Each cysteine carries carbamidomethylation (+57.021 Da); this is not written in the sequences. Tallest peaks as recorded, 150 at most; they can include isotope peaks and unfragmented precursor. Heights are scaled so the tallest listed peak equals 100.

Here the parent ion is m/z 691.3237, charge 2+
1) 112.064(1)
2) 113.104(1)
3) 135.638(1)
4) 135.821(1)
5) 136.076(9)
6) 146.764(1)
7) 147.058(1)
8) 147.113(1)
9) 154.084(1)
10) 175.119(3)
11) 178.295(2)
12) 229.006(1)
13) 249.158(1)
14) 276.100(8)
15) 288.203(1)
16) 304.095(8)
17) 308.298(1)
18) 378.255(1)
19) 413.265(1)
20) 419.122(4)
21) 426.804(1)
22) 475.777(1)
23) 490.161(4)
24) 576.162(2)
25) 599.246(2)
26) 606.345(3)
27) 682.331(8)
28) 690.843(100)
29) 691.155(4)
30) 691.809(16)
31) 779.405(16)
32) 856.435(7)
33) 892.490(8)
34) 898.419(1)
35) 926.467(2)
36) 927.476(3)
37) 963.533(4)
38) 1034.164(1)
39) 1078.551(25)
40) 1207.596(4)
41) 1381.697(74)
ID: (+43.01)-MEDALDNYVIR - 0.85
PTMs: carbamylation on the N-terminus
Elemental formula: C58H92N16O21S
Precursor mass error: -1.1 ppm
Bonds covered: 7 of 10
Protein match: Propionyl-CoA carboxylase alpha chain, mitochondrial (Pcca, Q91ZA3)
Protein positions: 462-472
Species: Mus musculus
Neutral mass: 1380.633 Da
Identified fragments:
- 136.076: immonium Y
- 147.058: a1
- 175.119: y1
- 276.100: a2
- 288.203: y2
- 304.095: b2
- 419.122: b3
- 490.161: b4
- 779.405: y6
- 892.490: y7
- 963.533: y8
- 1078.551: y9
- 1207.596: y10

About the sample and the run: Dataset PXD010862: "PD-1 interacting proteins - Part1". The sample analysed here came from Mus musculus. Experimental condition: material: CD4+ effector T cells; extract: Strep-Tactin affinity purification of PD-1 complexes. The enzyme used for digestion was trypsin. Instrument used: Orbitrap Fusion Lumos. These are deconvoluted peaks, so an ion of higher charge, the precursor included, can appear at its 1+ m/z.